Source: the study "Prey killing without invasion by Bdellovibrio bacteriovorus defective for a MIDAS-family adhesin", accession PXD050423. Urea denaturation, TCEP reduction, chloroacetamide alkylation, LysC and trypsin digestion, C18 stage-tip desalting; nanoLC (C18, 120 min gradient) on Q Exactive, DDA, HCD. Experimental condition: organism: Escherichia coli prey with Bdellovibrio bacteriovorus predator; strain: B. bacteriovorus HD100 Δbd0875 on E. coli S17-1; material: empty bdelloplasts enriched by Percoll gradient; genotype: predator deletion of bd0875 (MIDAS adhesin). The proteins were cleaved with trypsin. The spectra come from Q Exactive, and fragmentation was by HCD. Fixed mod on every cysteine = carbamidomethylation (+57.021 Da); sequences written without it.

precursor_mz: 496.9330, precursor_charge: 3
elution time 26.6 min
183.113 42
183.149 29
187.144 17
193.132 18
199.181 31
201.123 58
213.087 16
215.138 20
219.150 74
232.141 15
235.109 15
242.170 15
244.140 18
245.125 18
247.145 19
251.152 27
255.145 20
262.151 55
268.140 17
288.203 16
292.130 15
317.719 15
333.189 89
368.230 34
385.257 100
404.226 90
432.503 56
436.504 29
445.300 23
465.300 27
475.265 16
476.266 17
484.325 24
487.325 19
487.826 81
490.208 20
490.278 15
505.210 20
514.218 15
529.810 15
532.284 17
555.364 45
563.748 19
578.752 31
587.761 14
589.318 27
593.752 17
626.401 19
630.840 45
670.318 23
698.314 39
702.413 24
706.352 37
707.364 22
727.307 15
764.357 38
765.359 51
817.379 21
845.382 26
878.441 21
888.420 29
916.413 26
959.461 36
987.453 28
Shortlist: {"EVSDREFAAVPIR": "99%"}
Elemental formula: C65H105N19O21 | Theoretical neutral mass: 1487.7732 Da | Precursor mass error: +2.6 ppm | Intensity explained: 26% | Backbone bonds with an ion: 7 of 12 | Measured neutral mass: 1487.777 Da | Residues whose order the peaks leave open: E1-V2, S3-D4, R5-F7, I12-R13
Peak annotations:
183.113 42 "unknown"
183.149 29 "unknown"
187.144 17 "unknown"
193.132 18 "y3(2+)"
199.181 31 "unknown"
201.123 58 "a2"
213.087 16 "unknown"
215.138 20 "unknown"
219.150 74 "unknown"
232.141 15 "unknown"
235.109 15 "unknown"
242.170 15 "unknown"
244.140 18 "unknown"
245.125 18 "unknown"
247.145 19 "unknown"
251.152 27 "unknown"
255.145 20 "unknown"
262.151 55 "unknown"
268.140 17 "unknown"
288.203 16 "y2"
292.130 15 "unknown"
317.719 15 "unknown"
333.189 89 "unknown"
368.230 34 "y3-17"
385.257 100 "y3"
404.226 90 "unknown"
432.503 56 "unknown"
436.504 29 "unknown"
445.300 23 "unknown"
465.300 27 "unknown"
475.265 16 "unknown"
476.266 17 "unknown"
484.325 24 "y4"
487.325 19 "unknown"
487.826 81 "unknown"
490.208 20 "unknown"
490.278 15 "unknown"
505.210 20 "unknown"
514.218 15 "unknown"
529.810 15 "y9(2+)"
532.284 17 "unknown"
555.364 45 "y5"
563.748 19 "unknown"
578.752 31 "unknown"
587.761 14 "unknown"
589.318 27 "unknown"
593.752 17 "unknown"
626.401 19 "y6"
630.840 45 "y11(2+)"
670.318 23 "unknown"
698.314 39 "b6-18"
702.413 24 "unknown"
706.352 37 "unknown"
707.364 22 "unknown"
727.307 15 "unknown"
764.357 38 "unknown"
765.359 51 "unknown"
817.379 21 "unknown"
845.382 26 "b7-18"
878.441 21 "unknown"
888.420 29 "unknown"
916.413 26 "b8-18"
959.461 36 "unknown"
987.453 28 "b9-18"